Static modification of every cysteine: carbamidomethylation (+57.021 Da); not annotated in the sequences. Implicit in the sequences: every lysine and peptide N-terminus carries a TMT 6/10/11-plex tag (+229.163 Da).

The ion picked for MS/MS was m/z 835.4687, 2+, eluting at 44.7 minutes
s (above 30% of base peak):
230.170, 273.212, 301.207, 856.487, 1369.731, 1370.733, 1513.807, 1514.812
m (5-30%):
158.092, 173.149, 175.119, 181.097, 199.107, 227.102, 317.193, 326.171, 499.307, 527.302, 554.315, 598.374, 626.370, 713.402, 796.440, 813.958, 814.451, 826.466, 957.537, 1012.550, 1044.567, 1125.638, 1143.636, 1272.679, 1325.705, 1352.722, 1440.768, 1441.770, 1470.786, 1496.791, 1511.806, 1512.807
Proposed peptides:
#1 APQ(deam)VSTPTLVEAAR: 99%
Modified residues: deamidation on Q3 | Elemental formula: C70[13C]4H125N18[15N]O24 | Calculated mass: 1668.9249 Da | Mass error: -1.3 ppm | Explained intensity: 81% | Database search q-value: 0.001 | Residues the ladder does not order: P7-T8, V10-E11
Assignments:
y1	175.12
y3	317.19
y8	856.49
y9	957.54
y10	1044.57
y11	1143.64
y12	1272.68
y13	1369.73
b1	301.21
b3	527.30
b4	626.37
b5	713.40
b6	814.45
b8	1012.55
b9	1125.64
y1-17	158.09
b6-18	796.44
a1	273.21
a3	499.31
a4	598.37
precursor-18^2	826.47
TP-18 internal	181.10
TP internal	199.11
PQ(deam) internal	227.10
PQ(deam)V internal	326.17
intact tag	230.17
y13 M+1	1370.73

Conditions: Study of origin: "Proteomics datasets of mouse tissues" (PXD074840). Taxon: Mus musculus. The sample: strain: C57BL/6N; sex: male and female mixed in TMT set. Digestion protease: trypsin. The fragmentation method was HCD, and the measurements were made on Orbitrap Exploris 240.